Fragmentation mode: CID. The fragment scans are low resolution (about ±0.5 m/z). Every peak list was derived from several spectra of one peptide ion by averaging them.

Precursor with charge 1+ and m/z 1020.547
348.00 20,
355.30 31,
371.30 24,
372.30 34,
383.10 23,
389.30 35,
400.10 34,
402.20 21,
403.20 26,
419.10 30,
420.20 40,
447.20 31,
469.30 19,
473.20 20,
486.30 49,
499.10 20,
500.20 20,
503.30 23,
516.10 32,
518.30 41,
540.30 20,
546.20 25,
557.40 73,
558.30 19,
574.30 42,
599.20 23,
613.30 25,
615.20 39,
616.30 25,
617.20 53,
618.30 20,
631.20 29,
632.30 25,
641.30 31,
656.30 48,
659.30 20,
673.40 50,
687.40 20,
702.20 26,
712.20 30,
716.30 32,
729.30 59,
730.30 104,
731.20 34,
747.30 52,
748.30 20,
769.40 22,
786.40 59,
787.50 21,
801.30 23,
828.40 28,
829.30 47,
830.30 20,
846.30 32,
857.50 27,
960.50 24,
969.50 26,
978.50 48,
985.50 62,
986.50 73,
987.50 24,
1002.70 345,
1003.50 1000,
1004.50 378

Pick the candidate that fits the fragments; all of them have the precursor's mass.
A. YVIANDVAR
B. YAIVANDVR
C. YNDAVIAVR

B
Matched b and y ions per candidate: 4 for A, 12 for B and 4 for C.

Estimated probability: 0.99
Peaks accounted for: 730.30 b7-NH3; 1002.70 parent-H2O; 1003.50 parent-NH3; 731.20 b7-NH3 M+1